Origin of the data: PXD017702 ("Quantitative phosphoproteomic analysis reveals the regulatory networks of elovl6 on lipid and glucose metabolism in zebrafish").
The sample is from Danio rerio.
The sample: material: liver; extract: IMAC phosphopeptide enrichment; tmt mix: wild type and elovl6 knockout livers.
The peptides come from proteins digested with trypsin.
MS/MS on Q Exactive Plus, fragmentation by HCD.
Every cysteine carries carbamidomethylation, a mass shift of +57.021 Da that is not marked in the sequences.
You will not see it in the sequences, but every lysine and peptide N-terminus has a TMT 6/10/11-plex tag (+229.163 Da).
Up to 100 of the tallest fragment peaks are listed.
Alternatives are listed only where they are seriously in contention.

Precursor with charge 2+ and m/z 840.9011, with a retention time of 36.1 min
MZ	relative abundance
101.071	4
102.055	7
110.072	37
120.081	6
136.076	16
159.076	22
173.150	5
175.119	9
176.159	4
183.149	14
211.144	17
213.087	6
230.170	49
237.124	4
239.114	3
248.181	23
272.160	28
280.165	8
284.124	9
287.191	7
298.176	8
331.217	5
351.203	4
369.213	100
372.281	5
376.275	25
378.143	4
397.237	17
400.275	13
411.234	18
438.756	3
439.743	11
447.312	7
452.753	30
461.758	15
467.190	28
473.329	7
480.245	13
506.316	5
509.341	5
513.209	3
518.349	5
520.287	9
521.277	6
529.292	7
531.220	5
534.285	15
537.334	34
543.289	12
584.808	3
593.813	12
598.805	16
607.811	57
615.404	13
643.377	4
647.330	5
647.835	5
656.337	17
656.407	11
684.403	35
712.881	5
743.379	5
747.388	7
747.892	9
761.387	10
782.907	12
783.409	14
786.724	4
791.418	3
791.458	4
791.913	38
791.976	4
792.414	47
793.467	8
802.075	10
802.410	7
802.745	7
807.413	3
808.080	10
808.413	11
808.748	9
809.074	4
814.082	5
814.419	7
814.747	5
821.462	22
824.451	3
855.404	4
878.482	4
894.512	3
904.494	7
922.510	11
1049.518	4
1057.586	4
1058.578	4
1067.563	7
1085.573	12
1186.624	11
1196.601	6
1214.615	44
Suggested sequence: GIHFHTYEPLS[Phospho]A [99%]
Modified residues: phosphorylation on S11; Chemical formula: C72[13C]4H111N17[15N]O23P; Monoisotopic mass: 1679.7912 Da; Error: -2.1 ppm; Backbone bonds with an ion: 10 of 11; Species: Danio rerio
Peak annotations: 102.06 -> imm. E; 110.07 -> imm. H; 120.08 -> imm. F; 136.08 -> imm. Y; 159.08 -> y2-H3PO4; 183.15 -> internal PL-CO; 211.14 -> internal PL; 230.17 -> whole tag; 239.11 -> internal HT; 272.16 -> y3-H3PO4; 287.19 -> b1; 369.21 -> y4-H3PO4; 372.28 -> a2; 378.14 -> internal PLS[Phospho]; 400.28 -> b2; 452.75 -> b6-H2O^2+; 461.76 -> b6^2+; 467.19 -> y4; 509.34 -> a3; 531.22 -> internal HTYE; 534.29 -> b7-H2O^2+; 537.33 -> b3; 543.29 -> b7^2+; 598.81 -> b8-H2O^2+; 607.81 -> b8^2+; 647.33 -> b9-H2O^2+; 647.84 -> b9-H2O^2+ 13C; 656.34 -> b9^2+; 656.41 -> a4; 684.40 -> b4; 712.88 -> b10^2+; 747.39 -> b11-H3PO4^2+; 747.89 -> b11-H3PO4^2+ 13C; 791.91 -> precursor-H3PO4^2+; 792.41 -> precursor-H3PO4^2+ 13C; 793.47 -> a5; 821.46 -> b5; 894.51 -> a6; 904.49 -> b6-H2O; 922.51 -> b6; 1067.56 -> b7-H2O; 1085.57 -> b7; 1186.62 -> a8; 1196.60 -> b8-H2O; 1214.62 -> b8